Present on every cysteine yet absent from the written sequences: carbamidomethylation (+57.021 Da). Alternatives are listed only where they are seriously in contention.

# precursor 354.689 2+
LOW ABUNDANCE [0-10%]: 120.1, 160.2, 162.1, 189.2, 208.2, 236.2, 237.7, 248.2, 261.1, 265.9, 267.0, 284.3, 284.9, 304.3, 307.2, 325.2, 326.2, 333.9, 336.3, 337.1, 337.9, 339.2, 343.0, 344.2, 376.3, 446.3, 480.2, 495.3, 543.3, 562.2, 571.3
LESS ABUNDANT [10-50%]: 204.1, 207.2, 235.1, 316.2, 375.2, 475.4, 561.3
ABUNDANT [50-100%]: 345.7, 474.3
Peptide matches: {"HPLPGST": 0.85, "none of these": 0.15}
Modified residues: none | Matched intensity: 65% | Bond coverage: 2 of 6 | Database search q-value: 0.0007 | From protein: Uncharacterized protein (Tb09.211.0360, Q38EC3) | Protein positions: 184-190 | Protein's organism: Trypanosoma brucei
Interpreted peaks: 120.1 [y1], 474.3 [y5], 235.1 [b2], 561.3 [a6], 207.2 [y2 or a2], 345.7 [precursor-18^2], 475.4 [y5 M+1]

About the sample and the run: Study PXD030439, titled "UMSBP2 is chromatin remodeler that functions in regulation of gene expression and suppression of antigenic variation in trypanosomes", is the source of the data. The origin of the sample is Trypanosoma brucei. The sample: material: cell lysate; treatment: affinity pull-down with TbUMSBP2 bait; extract: high-salt eluate, SDS-PAGE gel band, tryptic digest. Protein cleavage by trypsin. Fragmentation was carried out by CID, with LTQ Orbitrap as the instrument. MS2 resolution: low (0.5 m/z tolerance).